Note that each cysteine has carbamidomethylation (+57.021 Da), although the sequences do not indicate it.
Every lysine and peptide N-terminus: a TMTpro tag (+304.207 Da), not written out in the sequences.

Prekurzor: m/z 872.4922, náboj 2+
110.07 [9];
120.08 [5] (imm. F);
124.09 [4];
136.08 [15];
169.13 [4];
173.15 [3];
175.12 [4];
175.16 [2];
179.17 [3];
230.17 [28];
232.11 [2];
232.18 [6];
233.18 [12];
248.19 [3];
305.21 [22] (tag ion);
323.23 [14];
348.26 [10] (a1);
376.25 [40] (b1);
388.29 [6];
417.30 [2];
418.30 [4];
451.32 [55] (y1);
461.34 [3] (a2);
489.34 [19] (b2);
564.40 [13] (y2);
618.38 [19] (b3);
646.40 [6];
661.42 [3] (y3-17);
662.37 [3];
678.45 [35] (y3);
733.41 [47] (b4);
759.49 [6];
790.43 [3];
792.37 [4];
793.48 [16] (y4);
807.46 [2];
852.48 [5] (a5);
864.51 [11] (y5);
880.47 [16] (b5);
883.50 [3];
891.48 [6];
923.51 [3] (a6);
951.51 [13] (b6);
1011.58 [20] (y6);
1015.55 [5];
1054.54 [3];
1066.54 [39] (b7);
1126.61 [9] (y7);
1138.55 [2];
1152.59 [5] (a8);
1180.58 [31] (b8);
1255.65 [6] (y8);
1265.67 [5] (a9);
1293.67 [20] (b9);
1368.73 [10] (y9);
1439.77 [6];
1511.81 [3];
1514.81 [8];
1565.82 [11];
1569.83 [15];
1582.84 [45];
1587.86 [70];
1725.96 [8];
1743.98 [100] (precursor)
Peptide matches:
#1 ALEDFADNIK - 99%
Modified residues: only the fixed ones | Elemental formula: C66[13C]14H128N14[15N]4O24 | Calculated mass: 1742.9700 Da | Precursor error: -0.1 ppm | Share of listed intensity explained: 64% | Bonds covered: 9 of 9 | Protein: Exocyst complex component 7 (EXOC7, A0A9F5ISS9) | Location: 447-456 | Taxon: Python bivittatus | Neutral mass: 1742.970 Da

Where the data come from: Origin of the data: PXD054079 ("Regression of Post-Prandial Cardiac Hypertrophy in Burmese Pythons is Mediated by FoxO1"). The sample comes from Python bivittatus. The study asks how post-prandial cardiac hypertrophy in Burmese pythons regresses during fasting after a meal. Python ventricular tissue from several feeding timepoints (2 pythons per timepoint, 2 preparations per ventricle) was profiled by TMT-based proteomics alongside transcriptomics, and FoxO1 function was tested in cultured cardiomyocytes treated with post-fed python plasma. Recorded for this sample: material: heart ventricle tissue; mixed: pooled feeding timepoints (TMT multiplex). Digestion enzyme: trypsin. Analysis was carried out on Q Exactive HF-X. These are deconvoluted peaks, so an ion of higher charge, the precursor included, can appear at its 1+ m/z.